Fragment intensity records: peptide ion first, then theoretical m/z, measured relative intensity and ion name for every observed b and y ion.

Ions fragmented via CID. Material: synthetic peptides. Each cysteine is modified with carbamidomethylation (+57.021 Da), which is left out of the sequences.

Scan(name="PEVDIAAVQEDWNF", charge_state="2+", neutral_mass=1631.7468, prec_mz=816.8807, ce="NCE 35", peaks=[(280.129, 18, "y2"), (326.171, 50, "b3"), (441.198, 64, "b4"), (466.208, 329, "y3"), (554.282, 155, "b5"), (581.235, 999, "y4"), (625.319, 97, "b6"), (696.356, 155, "b7"), (710.278, 99, "y5"), (795.425, 849, "b8"), (838.337, 683, "y6"), (923.483, 91, "b9"), (937.405, 174, "y7"), (1008.442, 87, "y8"), (1052.526, 48, "b10"), (1079.479, 258, "y9"), (1167.553, 16, "b11"), (1192.563, 12, "y10"), (1307.590, 21, "y11"), (1353.632, 25, "b12"), (1467.675, 6, "b13")])

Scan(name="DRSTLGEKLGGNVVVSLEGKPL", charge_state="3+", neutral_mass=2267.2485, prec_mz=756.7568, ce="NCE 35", peaks=[(229.155, 95, "y2"), (272.135, 8, "b2"), (272.160, 8, "y5 2+"), (287.153, 1, "b5 2+"), (357.250, 11, "y3"), (359.167, 5, "b3"), (372.219, 1, "y7 2+"), (380.185, 3, "b7 2+"), (414.271, 33, "y4"), (444.233, 4, "b8 2+"), (460.215, 14, "b4"), (471.287, 4, "y9 2+"), (500.775, 45, "b9 2+"), (529.285, 30, "b10 2+"), (543.314, 20, "y5"), (557.796, 12, "b11 2+"), (573.299, 77, "b5"), (606.353, 10, "y12 2+"), (614.818, 45, "b12 2+"), (630.321, 39, "b6"), (634.864, 8, "y13 2+"), (656.398, 59, "y6"), (664.352, 99, "b13 2+"), (691.406, 35, "y14 2+"), (713.886, 159, "b14 2+"), (743.430, 60, "y7"), (759.363, 38, "b7"), (763.420, 38, "b15 2+"), (806.936, 49, "b16 2+"), (842.498, 75, "y8"), (848.486, 9, "y17 2+"), (863.478, 84, "b17 2+"), (887.458, 49, "b8"), (928.000, 303, "b18 2+"), (941.567, 93, "y9"), (955.552, 14, "y19 2+"), (956.510, 189, "b19 2+"), (999.068, 12, "y20 2+"), (1000.542, 31, "b9"), (1020.558, 999, "b20 2+"), (1040.635, 25, "y10"), (1057.564, 10, "b10"), (1069.084, 13, "b21 2+"), (1077.118, 2, "y21 2+"), (1114.585, 6, "b11"), (1154.678, 18, "y11"), (1211.699, 12, "y12"), (1228.628, 6, "b12"), (1268.721, 30, "y13"), (1327.696, 11, "b13"), (1381.805, 10, "y14"), (1426.765, 14, "b14"), (1509.900, 1, "y15"), (1525.833, 14, "b15"), (1612.865, 1, "b16"), (1638.943, 1, "y16"), (1695.964, 1, "y17"), (1725.949, 1, "b17"), (1854.992, 1, "b18"), (1912.013, 1, "b19")])

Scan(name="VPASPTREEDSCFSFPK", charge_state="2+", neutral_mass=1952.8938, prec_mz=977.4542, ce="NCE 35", peaks=[(355.198, 16, "b4"), (391.234, 72, "y3"), (419.725, 3, "b8 2+"), (452.250, 4, "b5"), (478.266, 62, "y4"), (484.246, 11, "b9 2+"), (541.759, 6, "b10 2+"), (553.298, 13, "b6"), (585.275, 13, "b11 2+"), (625.334, 41, "y5"), (665.291, 12, "b12 2+"), (701.309, 12, "y11 2+"), (709.399, 35, "b7"), (782.341, 36, "b14 2+"), (785.365, 29, "y6"), (800.359, 70, "y13 2+"), (838.442, 65, "b8"), (843.875, 144, "y14 2+"), (855.875, 54, "b15 2+"), (872.397, 945, "y7"), (879.394, 58, "y15 2+"), (904.401, 24, "b16 2+"), (927.920, 163, "y16 2+"), (967.484, 133, "b9"), (987.424, 50, "y8"), (1082.511, 999, "b10"), (1116.467, 38, "y9"), (1169.543, 53, "b11"), (1245.509, 31, "y10"), (1329.574, 33, "b12"), (1401.610, 5, "y11"), (1476.642, 112, "b13"), (1502.658, 3, "y12"), (1563.674, 119, "b14"), (1599.711, 32, "y13"), (1686.743, 19, "y14"), (1710.743, 636, "b15"), (1757.780, 11, "y15"), (1807.796, 3, "b16")])

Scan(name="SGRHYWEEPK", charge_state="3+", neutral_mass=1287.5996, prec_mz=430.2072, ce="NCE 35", peaks=[(145.061, 1, "b2"), (147.113, 18, "y1"), (151.085, 1, "b3 2+"), (187.108, 3, "y3 2+"), (219.614, 11, "b4 2+"), (244.166, 263, "y2"), (251.629, 1, "y4 2+"), (301.146, 52, "b5 2+"), (301.162, 52, "b3"), (344.669, 3, "y5 2+"), (373.208, 12, "y3"), (394.185, 92, "b6 2+"), (426.200, 1, "y6 2+"), (438.221, 83, "b4"), (458.707, 136, "b7 2+"), (494.730, 8, "y7 2+"), (502.251, 104, "y4"), (523.228, 999, "b8 2+"), (571.754, 66, "b9 2+"), (572.780, 12, "y8 2+"), (601.284, 57, "b5"), (601.291, 57, "y9 2+"), (688.330, 62, "y5"), (787.363, 16, "b6"), (851.393, 13, "y6"), (916.406, 6, "b7"), (988.452, 1, "y7"), (1045.449, 4, "b8")])

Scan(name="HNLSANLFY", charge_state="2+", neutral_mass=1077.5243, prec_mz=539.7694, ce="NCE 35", peaks=[(182.081, 175, "y1"), (252.109, 3, "b2"), (262.135, 3, "b5 2+"), (319.156, 6, "b6 2+"), (329.150, 305, "y2"), (365.193, 8, "b3"), (375.698, 218, "b7 2+"), (442.234, 30, "y3"), (449.233, 999, "b8 2+"), (452.225, 10, "b4"), (523.262, 45, "b5"), (556.277, 13, "y4"), (627.314, 10, "y5"), (637.305, 54, "b6"), (714.346, 6, "y6"), (750.389, 578, "b7"), (827.430, 2, "y7"), (897.458, 486, "b8"), (941.473, 1, "y8")])

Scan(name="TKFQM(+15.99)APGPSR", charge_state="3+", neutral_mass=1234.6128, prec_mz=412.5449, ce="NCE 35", peaks=[(175.119, 7, "y1"), (180.106, 15, "y3 2+"), (189.113, 3, "b3 2+"), (208.616, 2, "y4 2+"), (230.150, 61, "b2"), (253.142, 2, "b4 2+"), (257.143, 490, "y5 2+"), (262.151, 4, "y2"), (292.661, 66, "y6 2+"), (326.660, 74, "b5 2+"), (359.204, 112, "y3"), (362.178, 843, "b6 2+"), (366.179, 32, "y7 2+"), (377.218, 11, "b3"), (416.225, 26, "y4"), (430.208, 63, "y8 2+"), (439.215, 66, "b8 2+"), (503.742, 152, "y9 2+"), (505.277, 22, "b4"), (513.278, 999, "y5"), (531.258, 12, "b10 2+"), (567.790, 17, "y10 2+"), (584.315, 38, "y6"), (652.312, 41, "b5"), (723.349, 173, "b6"), (731.350, 5, "y7"), (859.409, 1, "y8"), (877.424, 4, "b8")])

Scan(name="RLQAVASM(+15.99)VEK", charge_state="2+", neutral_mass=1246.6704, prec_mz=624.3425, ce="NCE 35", peaks=[(270.192, 56, "b2"), (276.155, 320, "y2"), (284.682, 25, "b5 2+"), (320.200, 77, "b6 2+"), (340.668, 33, "y6 2+"), (363.716, 37, "b7 2+"), (375.224, 207, "y3"), (390.202, 2, "y7 2+"), (398.251, 125, "b3"), (437.234, 81, "b8 2+"), (469.288, 196, "b4"), (486.768, 83, "b9 2+"), (489.750, 1, "y9 2+"), (522.259, 90, "y4"), (546.292, 22, "y10 2+"), (551.290, 84, "b10 2+"), (568.357, 743, "b5"), (609.291, 234, "y5"), (639.394, 696, "b6"), (680.328, 262, "y6"), (726.426, 290, "b7"), (779.397, 64, "y7"), (850.434, 59, "y8"), (873.461, 801, "b8"), (972.530, 782, "b9"), (978.492, 28, "y9"), (1091.577, 95, "y10"), (1101.572, 999, "b10")])

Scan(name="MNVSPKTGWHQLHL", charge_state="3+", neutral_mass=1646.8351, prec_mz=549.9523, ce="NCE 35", peaks=[(246.091, 269, "b2"), (255.655, 1, "y4 2+"), (269.161, 46, "y2"), (324.185, 52, "y5 2+"), (329.173, 10, "b6 2+"), (345.159, 107, "b3"), (382.245, 26, "y3"), (408.208, 7, "b8 2+"), (417.224, 21, "y6 2+"), (432.191, 43, "b4"), (445.735, 19, "y7 2+"), (496.259, 24, "y8 2+"), (501.247, 93, "b9 2+"), (510.303, 88, "y4"), (529.244, 71, "b5"), (560.307, 62, "y9 2+"), (569.777, 21, "b10 2+"), (608.833, 488, "y10 2+"), (633.806, 25, "b11 2+"), (647.362, 66, "y5"), (652.349, 999, "y11 2+"), (657.339, 26, "b6"), (690.348, 64, "b12 2+"), (701.883, 894, "y12 2+"), (758.387, 24, "b7"), (758.878, 873, "b13 2+"), (758.905, 873, "y13 2+"), (815.408, 10, "b8"), (833.442, 11, "y6"), (890.463, 25, "y7"), (991.511, 26, "y8"), (1001.487, 22, "b9"), (1119.606, 2, "y9"), (1138.546, 1, "b10"), (1216.659, 3, "y10"), (1266.605, 1, "b11")])

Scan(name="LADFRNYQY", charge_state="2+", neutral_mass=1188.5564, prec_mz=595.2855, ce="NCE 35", peaks=[(182.081, 51, "y1"), (185.128, 41, "b2"), (300.155, 57, "b3"), (310.140, 59, "y2"), (359.188, 1, "b6 2+"), (372.177, 1, "y5 2+"), (440.719, 53, "b7 2+"), (445.711, 2, "y6 2+"), (447.224, 38, "b4"), (473.203, 42, "y3"), (503.225, 30, "y7 2+"), (504.749, 999, "b8 2+"), (538.743, 20, "y8 2+"), (603.325, 54, "b5"), (717.368, 55, "b6"), (743.347, 48, "y5"), (880.431, 220, "b7"), (890.416, 58, "y6"), (1005.442, 201, "y7"), (1008.490, 230, "b8"), (1076.480, 22, "y8")])